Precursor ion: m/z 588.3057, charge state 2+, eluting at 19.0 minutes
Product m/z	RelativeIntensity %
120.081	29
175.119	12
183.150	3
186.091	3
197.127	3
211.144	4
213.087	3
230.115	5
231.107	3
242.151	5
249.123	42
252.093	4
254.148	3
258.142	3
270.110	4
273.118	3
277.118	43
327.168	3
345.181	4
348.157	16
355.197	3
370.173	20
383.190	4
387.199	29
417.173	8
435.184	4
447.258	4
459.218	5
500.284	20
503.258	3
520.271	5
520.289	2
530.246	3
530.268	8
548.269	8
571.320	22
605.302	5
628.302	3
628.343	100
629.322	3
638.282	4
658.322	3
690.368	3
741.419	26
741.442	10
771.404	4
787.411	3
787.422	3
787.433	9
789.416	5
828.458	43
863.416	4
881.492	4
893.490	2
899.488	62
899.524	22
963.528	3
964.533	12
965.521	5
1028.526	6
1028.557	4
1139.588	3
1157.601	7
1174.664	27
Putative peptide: FEASLGALPDR, probability 99%
Formula: C52H82N14O17; Theoretical neutral mass: 1174.5982 Da; Explained intensity: 75%; Neutral mass: 1174.597 Da
Ions assigned:
  120.081 immonium F
  175.119 y1
  183.150 int LP-CO
  211.144 int LP
  213.087 int PD
  242.151 int LGA
  249.123 a2
  258.142 int SLG
  273.118 y2-NH3
  277.118 b2
  348.157 b3
  370.173 y3-NH3
  387.199 y3
  417.173 b4-H2O
  435.184 b4
  500.284 y4
  520.271 a5
  530.268 b5-H2O
  548.269 b5
  571.320 y5
  605.302 b6
  628.343 y6
  658.322 b7-H2O
  741.419 y7
  771.404 b8-H2O
  789.416 b8
  828.458 y8
  881.492 y9-H2O
  899.488 y9
  1028.526 y10

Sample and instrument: Conditions of this sample: organism: Mycobacterium bovis BCG; medium: Sauton medium; extract: SDS-PAGE gel band, in-gel trypsin digest. Proteins were proteolysed with trypsin. The data come from TripleTOF 5600.